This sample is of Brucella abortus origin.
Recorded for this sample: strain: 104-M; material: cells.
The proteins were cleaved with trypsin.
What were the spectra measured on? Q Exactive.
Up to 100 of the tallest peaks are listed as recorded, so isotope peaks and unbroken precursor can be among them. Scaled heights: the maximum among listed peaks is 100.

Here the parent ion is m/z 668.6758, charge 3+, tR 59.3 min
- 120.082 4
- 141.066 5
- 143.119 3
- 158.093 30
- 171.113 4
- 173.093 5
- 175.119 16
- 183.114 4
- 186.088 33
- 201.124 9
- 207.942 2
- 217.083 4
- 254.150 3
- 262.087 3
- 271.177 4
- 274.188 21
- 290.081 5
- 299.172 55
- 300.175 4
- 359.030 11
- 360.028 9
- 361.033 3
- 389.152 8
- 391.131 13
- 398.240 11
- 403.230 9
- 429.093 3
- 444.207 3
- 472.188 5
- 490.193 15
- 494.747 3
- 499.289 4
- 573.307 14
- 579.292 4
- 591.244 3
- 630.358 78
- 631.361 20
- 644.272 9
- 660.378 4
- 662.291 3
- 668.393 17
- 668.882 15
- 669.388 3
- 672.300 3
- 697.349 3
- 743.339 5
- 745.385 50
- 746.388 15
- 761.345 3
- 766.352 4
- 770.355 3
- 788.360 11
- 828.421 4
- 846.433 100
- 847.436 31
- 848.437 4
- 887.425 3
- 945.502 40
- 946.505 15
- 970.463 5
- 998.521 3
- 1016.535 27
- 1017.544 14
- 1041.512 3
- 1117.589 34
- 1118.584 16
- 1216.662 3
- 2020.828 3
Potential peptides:
  NAIVTC[Carbamidomethyl]EVTAVTDGGLEVR (prob. 0.99)
Modified residues: carbamidomethylation on C6; Formula: C83H142N24O31S; Calculated mass: 2002.9994 Da; Error: +3.1 ppm; Protein's organism: Brucella abortus; Order taken from the database: N1-A2, C6-E7, G14-L16
Peak identities: 143.119 -> int(AV-CO); 158.093 -> a2; 171.113 -> int(AV); 173.093 -> int(TA); 175.119 -> y1; 183.114 -> int(VT-H2O); 186.088 -> b2; 201.124 -> int(VT); 217.083 -> int(TD); 262.087 -> int(TC[Carbamidomethyl]); 271.177 -> a3; 274.188 -> y2; 290.081 -> int(C[Carbamidomethyl]E); 299.172 -> b3; 300.175 -> b3 isotope; 389.152 -> int(C[Carbamidomethyl]EV); 391.131 -> int(TC[Carbamidomethyl]E); 398.240 -> b4; 403.230 -> y3; 499.289 -> b5; 630.358 -> y6; 631.361 -> y6 isotope; 745.385 -> y7; 746.388 -> y7 isotope; 770.355 -> b7-H2O; 788.360 -> b7; 828.421 -> y8-H2O; 846.433 -> y8; 847.436 -> y8 isotope; 848.437 -> y8 2nd isotope; 887.425 -> b8; 945.502 -> y9; 946.505 -> y9 isotope; 970.463 -> b9-H2O; 998.521 -> y10-H2O; 1016.535 -> y10; 1017.544 -> y10 isotope; 1041.512 -> b10-H2O; 1117.589 -> y11; 1118.584 -> y11 isotope; 1216.662 -> y12